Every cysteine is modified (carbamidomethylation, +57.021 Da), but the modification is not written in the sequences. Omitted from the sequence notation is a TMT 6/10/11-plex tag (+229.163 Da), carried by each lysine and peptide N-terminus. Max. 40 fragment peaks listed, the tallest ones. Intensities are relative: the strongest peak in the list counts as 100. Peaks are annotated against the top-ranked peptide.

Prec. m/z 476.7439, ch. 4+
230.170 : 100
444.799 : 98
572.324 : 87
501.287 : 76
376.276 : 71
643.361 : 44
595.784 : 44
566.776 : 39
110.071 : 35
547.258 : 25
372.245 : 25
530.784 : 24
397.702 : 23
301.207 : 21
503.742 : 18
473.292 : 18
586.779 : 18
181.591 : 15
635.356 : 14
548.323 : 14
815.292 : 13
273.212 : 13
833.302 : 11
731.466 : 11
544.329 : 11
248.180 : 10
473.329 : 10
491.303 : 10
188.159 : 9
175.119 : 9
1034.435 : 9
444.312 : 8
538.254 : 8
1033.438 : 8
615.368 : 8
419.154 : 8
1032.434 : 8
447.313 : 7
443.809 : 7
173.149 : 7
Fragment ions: y1 +K = 376.28 | y2 +D = 491.30 | y3 +G = 548.32 | y4 +S = 635.36 | y7^2 +PD[+21.9819]H = 503.74 | y8^2 +S = 547.26 | y9^2 +P = 595.78 | b1 +A = 301.21 | b2 +A = 372.25 | b3 +E = 501.29 | b4 +A = 572.32 | b5 +A = 643.36 | y8-H2O^2 = 538.25 | y9-H2O^2 = 586.78 | a1 = 273.21 | a3 = 473.29 | a4 = 544.33 | a5 = 615.37 | internal PSPD[+21.9819] = 419.15 | Imm-H = 110.07 | cleaved tag = 230.17
Call: AAEAAAPSPDHSGDK plus a sodium ion in place of a proton (+21.982 Da), site not determined
Confidence: 0.90

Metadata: Material from Sus scrofa domesticus was analysed. Lung proteins extracted by boiling in SDS/NP-40 lysis buffer, BCA and in-gel quantitation, TMT 11-plex labelling, peptide fractionation, Orbitrap LC-MS with MS2, SPS-MS3 or RTS-MS3 acquisition. Sample details: material: lung tissue; tmt mix: control and hydrogen sulfide inhalation lung samples; fraction: fraction 4. Digestion of the proteins employed trypsin. The peptide ions were fragmented by HCD; the mass spectrometer was Orbitrap Fusion Lumos.